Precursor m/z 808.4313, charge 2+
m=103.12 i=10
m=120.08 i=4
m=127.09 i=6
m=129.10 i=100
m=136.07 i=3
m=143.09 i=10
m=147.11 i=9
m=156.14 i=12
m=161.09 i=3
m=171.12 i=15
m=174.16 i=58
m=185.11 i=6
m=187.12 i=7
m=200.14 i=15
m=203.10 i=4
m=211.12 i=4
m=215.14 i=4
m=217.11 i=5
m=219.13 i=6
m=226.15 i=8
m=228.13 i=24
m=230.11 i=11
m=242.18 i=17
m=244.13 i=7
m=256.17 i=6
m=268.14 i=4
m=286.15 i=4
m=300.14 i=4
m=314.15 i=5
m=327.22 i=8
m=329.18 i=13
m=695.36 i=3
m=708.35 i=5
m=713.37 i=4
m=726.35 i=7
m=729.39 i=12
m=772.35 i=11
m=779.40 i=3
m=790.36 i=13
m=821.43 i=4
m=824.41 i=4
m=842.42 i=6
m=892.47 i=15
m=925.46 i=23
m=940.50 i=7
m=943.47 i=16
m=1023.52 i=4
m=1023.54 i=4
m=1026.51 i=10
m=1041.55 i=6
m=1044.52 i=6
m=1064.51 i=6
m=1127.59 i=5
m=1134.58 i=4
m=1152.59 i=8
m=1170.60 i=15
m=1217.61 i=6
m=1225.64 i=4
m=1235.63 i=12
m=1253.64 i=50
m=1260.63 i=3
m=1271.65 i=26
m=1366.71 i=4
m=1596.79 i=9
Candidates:
#1 NLTPKPTSTTETIAAA (90%)
PTMs: none | Monoisotopic mass: 1614.8465 Da | Precursor mass error: +1.0 ppm | Share of listed intensity explained: 27% | Neutral mass: 1614.848 Da
What each peak is:
* 161.09 = y(2) +AA
* 228.13 = b(2) +NL
* 329.18 = b(3) +T
* 940.50 = b(9)
* 1041.55 = b(10) +T
* 1170.60 = b(11) +E
* 1271.65 = b(12) +T
* 1044.52 = y(11)-18
* 1023.54 = b(10)-18
* 1152.59 = b(11)-18
* 1253.64 = b(12)-18
* 1366.71 = b(13)-18
* 200.14 = a(2)
* 256.17 = internal-IAA

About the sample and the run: Enzyme: trypsin.